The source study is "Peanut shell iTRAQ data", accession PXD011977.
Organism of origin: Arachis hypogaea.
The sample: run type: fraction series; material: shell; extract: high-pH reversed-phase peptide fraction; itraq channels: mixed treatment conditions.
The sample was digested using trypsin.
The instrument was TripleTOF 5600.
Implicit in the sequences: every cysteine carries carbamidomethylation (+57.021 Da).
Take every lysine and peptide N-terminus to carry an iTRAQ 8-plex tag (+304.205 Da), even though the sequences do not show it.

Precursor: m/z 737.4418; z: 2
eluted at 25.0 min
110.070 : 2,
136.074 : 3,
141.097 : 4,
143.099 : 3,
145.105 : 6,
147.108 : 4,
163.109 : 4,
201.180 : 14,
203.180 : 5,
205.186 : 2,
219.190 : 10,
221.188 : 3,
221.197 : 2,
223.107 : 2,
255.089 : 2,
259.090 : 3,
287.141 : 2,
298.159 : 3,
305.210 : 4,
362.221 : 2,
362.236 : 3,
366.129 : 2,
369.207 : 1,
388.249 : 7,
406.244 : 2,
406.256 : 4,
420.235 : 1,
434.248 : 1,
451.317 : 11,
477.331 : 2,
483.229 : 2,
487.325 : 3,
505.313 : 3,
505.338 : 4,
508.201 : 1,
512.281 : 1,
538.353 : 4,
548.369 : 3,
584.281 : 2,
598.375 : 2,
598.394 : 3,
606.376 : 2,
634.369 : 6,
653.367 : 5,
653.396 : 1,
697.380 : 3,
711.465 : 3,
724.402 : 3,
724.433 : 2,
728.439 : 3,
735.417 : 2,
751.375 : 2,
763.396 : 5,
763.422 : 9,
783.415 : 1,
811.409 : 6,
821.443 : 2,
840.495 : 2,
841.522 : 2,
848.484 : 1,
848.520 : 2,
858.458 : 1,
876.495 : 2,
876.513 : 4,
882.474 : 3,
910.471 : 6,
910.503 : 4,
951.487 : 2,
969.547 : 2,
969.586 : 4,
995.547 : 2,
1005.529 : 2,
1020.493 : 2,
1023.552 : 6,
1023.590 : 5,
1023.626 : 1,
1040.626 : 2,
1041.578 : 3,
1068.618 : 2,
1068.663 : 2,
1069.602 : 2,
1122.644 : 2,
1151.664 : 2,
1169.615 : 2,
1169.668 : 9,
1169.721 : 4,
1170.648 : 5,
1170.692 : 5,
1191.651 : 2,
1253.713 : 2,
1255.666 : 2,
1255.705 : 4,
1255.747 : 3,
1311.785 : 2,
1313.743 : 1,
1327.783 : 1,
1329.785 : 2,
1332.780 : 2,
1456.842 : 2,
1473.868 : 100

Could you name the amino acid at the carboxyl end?
K (lysine).

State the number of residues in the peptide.
It contains 7 residues.

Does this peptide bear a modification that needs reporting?
No, there is none to report.

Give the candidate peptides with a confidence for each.
TVEEIFK (firm)

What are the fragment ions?
tag ion at 305.210 | b1 at 406.256 | y1 at 451.317 | a2 at 477.331 | b2-H2O at 487.325 | b2 at 505.338 | y2 at 598.394 | a3 at 606.376 | b3 at 634.369 | y3 at 711.465 | precursor-H2O 2+ at 728.439 | a4 at 735.417 | b4 at 763.422 | b5 at 876.495 | y5 at 969.547 | b6 at 1023.552 | y6 at 1068.618 | precursor at 1473.868

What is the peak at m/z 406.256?
m/z 406.256 is assigned as b1, that is, the first residue (T), charge 1+.

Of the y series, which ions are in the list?
y1, y2, y3, y5 and y6.

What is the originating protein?
PHD finger protein ALFIN-LIKE (Ahy_B02g061199, A0A445AKD2), residues 9 to 15; number of other genes with the same peptide: 2.

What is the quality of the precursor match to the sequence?
Error in ppm: -0.6 (calculated m/z 737.4423).